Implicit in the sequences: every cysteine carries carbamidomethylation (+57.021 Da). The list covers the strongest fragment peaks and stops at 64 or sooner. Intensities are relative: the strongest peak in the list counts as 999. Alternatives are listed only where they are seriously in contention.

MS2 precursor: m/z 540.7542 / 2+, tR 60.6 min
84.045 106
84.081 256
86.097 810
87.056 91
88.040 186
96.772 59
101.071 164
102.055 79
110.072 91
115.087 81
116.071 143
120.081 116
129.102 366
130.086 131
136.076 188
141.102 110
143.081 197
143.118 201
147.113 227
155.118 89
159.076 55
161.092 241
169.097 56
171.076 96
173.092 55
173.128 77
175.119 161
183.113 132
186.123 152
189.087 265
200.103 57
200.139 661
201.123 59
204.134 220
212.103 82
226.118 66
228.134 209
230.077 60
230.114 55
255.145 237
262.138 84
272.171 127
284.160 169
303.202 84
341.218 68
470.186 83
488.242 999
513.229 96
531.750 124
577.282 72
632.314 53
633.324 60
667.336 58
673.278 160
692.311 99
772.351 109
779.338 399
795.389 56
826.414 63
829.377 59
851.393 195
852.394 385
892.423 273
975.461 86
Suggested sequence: STLSDSEVDK
Certainty: secure, 99%
Mods: none | Share of listed intensity explained: 38% | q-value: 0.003 | Measured neutral mass: 1079.494 Da | Cleavage: one end was not made by the enzyme
Labelled peaks:
| m/z | ion |
|---|---|
| 147.113 | y1 |
| 262.138 | y2 |
| 577.282 | y5 |
| 692.311 | y6 |
| 779.338 | y7 |
| 892.423 | y8 |
| 189.087 | b2 |
| 129.102 | y1-H2O |
| 130.086 | y1-NH3 |
| 975.461 | y9-H2O |
| 171.076 | b2-H2O |
| 284.160 | b3-H2O |
| 161.092 | a2 |
| 531.750 | parent-H2O++ |
| 84.045 | imm(E-H2O) |
| 84.081 | imm(K-NH3) |
| 86.097 | imm(L/I) |
| 88.040 | imm(D) |
| 102.055 | imm(E) |

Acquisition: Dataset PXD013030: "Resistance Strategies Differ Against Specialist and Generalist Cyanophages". The sample: organism: Synechococcus; treatment: cyanophage infection. The proteins were cleaved with trypsin. Fragment spectra were generated by HCD and measured on Q Exactive.